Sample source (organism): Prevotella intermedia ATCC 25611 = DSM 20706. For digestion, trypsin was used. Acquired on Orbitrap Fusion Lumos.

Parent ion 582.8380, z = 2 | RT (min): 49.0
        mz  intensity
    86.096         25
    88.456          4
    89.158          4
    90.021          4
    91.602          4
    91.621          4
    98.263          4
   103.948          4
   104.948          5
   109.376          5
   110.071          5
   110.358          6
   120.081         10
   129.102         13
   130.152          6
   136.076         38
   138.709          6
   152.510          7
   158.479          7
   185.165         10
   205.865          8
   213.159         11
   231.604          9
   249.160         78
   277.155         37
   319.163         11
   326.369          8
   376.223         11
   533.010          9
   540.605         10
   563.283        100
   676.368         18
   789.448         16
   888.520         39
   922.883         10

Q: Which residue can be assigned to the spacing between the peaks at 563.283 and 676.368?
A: The residue mass of leucine or isoleucine (L/I) is 113.084, which matches the gap of 113.085.

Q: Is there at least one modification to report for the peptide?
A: No modifications to list.

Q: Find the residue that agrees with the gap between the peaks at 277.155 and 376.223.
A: gap=99.068; residue=valine (V); residue mass=99.068

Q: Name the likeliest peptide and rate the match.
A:
1. YIVLIPFGDK, 99%

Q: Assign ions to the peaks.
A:
| m/z | ion |
|---|---|
| 86.096 | immonium L/I |
| 120.081 | immonium F |
| 129.102 | y1-H2O |
| 136.076 | immonium Y |
| 185.165 | internal IV-CO |
| 213.159 | internal IV |
| 249.160 | a2 |
| 277.155 | b2 |
| 319.163 | y3 |
| 376.223 | b3 |
| 563.283 | y5 |
| 676.368 | y6 |
| 789.448 | y7 |
| 888.520 | y8 |

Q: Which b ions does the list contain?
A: b2 and b3.